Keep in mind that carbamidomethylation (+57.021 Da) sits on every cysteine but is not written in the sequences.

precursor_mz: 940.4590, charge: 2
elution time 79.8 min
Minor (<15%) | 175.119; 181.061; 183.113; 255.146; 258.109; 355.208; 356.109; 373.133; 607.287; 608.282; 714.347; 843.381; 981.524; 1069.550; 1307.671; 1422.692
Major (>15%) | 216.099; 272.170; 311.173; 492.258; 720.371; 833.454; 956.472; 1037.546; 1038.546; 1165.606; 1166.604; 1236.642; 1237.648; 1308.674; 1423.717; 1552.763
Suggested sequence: LSQEDAAQGFLLDGYPR 0.99
Theoretical neutral mass: 1878.9112 Da; Share of listed intensity explained: 52%; Backbone bonds with an ion: 11 of 16; Order not shown by the fragments: L1-E4, G9-F10, G14-Y15
Assigned peaks: y1+ 175.119, b2-H2O+ 183.113, int SQ 216.099, y2-NH3+ 255.146, int QE 258.109, y2+ 272.170, b3-H2O+ 311.173, int QED 373.133, y4+ 492.258, y5+ 607.287, y6+ 720.371, y7+ 833.454, b8+ 843.381, y9+ 1037.546, y10+ 1165.606, y11+ 1236.642, y12+ 1307.671, y13+ 1422.692

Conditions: Species of origin: Microbacterium sp. Sample conditions: strain: HG3. Digestion was done with trypsin. Instrument | Q Exactive HF.